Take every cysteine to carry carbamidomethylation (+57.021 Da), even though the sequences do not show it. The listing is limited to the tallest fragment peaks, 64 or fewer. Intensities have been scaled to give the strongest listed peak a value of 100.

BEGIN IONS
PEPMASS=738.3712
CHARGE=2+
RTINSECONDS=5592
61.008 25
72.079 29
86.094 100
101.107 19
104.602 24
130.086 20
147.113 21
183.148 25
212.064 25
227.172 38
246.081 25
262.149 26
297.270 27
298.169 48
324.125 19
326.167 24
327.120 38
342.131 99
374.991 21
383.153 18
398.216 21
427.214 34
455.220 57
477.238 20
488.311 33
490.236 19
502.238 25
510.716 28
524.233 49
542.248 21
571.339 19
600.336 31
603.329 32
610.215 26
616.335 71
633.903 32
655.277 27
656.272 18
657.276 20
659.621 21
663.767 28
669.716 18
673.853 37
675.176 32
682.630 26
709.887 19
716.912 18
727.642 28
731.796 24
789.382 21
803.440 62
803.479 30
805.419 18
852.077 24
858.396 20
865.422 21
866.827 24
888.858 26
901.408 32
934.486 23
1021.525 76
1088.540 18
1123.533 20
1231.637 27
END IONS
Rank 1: [+42.0106]-SDPLSMSLDDIIK
Match confidence: 99%
Monoisotopic mass: 1474.7225 Da; Error: +3.6 ppm; Matched intensity: 41%; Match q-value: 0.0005; Protein: RNA and export factor-binding protein 2 (L484_001844, W9QZL4); Location: 2-14; Residues whose order the peaks leave open: S7-L8, D10-I12
What each peak is: 86.094 (imm(L/I)) | 342.131 (b3) | 1021.525 (y9) | 616.335 (y11 2+) | 803.440 (y7) | 455.220 (b4) | 524.233 (b5-H2O) | 673.853 (y12 2+) | 488.311 (y4) | 603.329 (y5) | 655.277 (b6-H2O) | 1231.637 (y11) | 934.486 (y8) | 542.248 (b5) | 147.113 (y1) | 130.086 (y1-NH3) | 101.107 (imm(K)) | 324.125 (b3-H2O)

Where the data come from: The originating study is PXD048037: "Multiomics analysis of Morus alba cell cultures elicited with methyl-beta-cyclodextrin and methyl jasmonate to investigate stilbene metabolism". The specimen is from Morus alba. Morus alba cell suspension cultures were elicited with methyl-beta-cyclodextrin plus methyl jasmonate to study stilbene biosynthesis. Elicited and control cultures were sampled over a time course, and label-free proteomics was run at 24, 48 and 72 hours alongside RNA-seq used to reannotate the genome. Sample conditions: material: suspension culture cells; extract: total protein, phenol extraction, tryptic digest; treatment: control (unelicited); time: 72 h. Protease used: trypsin. Fragmentation by CID; spectra measured on 6550 iFunnel Q-TOF LC/MS.